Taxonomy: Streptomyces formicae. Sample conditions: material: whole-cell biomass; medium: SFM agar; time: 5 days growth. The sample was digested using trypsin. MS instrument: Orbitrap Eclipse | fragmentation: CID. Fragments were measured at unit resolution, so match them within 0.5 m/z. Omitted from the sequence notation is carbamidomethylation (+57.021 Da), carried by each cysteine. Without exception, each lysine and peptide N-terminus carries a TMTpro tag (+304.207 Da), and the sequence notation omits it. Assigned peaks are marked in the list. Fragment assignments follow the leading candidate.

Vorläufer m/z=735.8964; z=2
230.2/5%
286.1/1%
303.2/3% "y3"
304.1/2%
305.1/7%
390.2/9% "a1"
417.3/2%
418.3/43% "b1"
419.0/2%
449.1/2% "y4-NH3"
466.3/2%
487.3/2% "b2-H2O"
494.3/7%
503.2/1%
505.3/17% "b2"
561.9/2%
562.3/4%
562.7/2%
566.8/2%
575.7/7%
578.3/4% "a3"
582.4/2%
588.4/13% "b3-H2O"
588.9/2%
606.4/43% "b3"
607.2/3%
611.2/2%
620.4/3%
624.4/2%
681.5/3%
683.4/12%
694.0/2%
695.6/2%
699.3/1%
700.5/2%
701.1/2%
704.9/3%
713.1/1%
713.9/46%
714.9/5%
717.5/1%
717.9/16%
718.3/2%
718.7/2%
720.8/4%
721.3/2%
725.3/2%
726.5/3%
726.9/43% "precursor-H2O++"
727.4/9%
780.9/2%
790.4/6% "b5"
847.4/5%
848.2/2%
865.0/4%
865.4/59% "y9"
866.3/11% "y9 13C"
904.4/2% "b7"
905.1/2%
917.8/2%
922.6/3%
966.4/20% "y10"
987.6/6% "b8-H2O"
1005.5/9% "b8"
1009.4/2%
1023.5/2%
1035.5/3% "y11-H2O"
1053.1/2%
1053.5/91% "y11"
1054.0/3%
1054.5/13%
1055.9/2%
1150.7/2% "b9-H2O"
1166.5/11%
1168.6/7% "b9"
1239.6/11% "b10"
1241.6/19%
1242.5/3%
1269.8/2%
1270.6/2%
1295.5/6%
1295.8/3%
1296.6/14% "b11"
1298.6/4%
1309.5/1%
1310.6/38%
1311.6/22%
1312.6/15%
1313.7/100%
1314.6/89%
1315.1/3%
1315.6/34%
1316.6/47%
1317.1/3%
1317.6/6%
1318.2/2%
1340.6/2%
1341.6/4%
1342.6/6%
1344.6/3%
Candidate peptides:
- LSTPSGGTYAGR (confident)
Modifications: only the fixed ones
Bond coverage: 9 of 11
From protein: Viral protein TPX (KY5_3329c, A0A291QA24)
Residues: 371-382
Taxon: Streptomyces formicae
Observed mass: 1469.778 Da
Order not fixed by the main ion series: P4-S5